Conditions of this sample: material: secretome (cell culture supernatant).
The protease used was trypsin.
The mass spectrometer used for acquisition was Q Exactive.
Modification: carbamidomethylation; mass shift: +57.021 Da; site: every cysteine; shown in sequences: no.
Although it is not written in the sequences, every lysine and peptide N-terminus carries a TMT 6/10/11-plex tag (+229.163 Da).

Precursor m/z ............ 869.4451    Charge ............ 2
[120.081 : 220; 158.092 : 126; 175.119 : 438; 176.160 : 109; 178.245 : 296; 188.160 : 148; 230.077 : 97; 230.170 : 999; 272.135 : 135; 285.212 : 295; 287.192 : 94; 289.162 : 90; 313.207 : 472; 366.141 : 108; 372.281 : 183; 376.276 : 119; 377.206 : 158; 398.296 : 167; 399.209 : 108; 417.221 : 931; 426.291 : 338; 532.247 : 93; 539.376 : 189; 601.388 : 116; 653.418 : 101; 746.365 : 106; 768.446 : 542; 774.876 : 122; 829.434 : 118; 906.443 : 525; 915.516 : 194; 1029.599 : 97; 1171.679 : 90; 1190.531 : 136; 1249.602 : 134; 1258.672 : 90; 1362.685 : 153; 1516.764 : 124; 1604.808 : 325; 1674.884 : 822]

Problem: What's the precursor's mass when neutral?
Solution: Multiplying (m/z − 1.00728) by 2 gives a neutral mass of 1736.876 Da.

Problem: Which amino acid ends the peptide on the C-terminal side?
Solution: R = arginine.

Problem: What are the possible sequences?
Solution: M(ox)LLNDFLNDQNR - secure

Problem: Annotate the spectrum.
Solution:
* 120.08 = immonium F
* 158.09 = y1-NH3
* 175.12 = y1
* 230.17 = cleaved tag
* 272.14 = y2-NH3
* 289.16 = y2
* 377.21 = b1
* 399.21 = y3-H2O
* 417.22 = y3
* 426.29 = b2-CH4SO
* 532.25 = y4
* 539.38 = b3-CH4SO
* 653.42 = b4-CH4SO
* 768.45 = b5-CH4SO
* 906.44 = y7
* 915.52 = b6-CH4SO